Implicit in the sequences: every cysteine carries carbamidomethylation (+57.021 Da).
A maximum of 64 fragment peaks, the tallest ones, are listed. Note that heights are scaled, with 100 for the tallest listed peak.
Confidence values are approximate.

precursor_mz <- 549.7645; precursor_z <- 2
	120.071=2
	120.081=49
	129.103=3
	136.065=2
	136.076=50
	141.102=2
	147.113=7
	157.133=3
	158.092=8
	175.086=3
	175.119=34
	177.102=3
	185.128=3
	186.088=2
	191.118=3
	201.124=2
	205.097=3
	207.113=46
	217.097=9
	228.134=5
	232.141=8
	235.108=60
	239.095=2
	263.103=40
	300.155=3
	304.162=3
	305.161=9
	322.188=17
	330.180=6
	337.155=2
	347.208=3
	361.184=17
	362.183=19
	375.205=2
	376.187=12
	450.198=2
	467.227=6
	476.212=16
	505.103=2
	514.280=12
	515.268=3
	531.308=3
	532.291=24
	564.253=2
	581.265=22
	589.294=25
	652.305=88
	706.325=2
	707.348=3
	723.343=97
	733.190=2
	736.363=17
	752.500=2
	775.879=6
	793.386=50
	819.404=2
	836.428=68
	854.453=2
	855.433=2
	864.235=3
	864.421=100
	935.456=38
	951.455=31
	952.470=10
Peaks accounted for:
120.081	Imm-F
136.076	Imm-Y
157.133	internal-LA-CO
158.092	y1-NH3
175.119	y1
185.128	internal-LA
186.088	internal-AN
235.108	a2
263.103	b2
300.155	internal-DLA
304.162	y2
376.187	b3
450.198	y3-NH3
467.227	y3
581.265	y4
652.305	y5
723.343	y6
819.404	y7-NH3
836.428	y7
951.455	y8
Peptide candidates: {"FDLAANYER": "very high"}
Mods: none | Calculated mass: 1097.5142 Da | Mass error: +0.2 ppm | Intensity explained: 54% | Cleavages seen: 8 of 8 | Protein match: SAFB-like transcription modulator isoform X1 (LOC113499331, A0A7E5W4M2) | Residues: 595-603 | Organism: Trichoplusia ni | Precursor neutral mass: 1097.514 Da | Residues the ladder does not order: none

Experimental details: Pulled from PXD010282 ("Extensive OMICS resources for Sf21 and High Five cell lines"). The study's record names Spodoptera frugiperda and Trichoplusia ni. Recorded for this sample: strain: High Five; material: cells; extract: tryptic peptides, high pH reversed-phase prefractionated; method: MaxQuant Andromeda peak list, HCD FTMS. Peptides were produced with trypsin as the protease. Processing: isotope clusters collapsed and converted to charge 1; other peaks left as measured.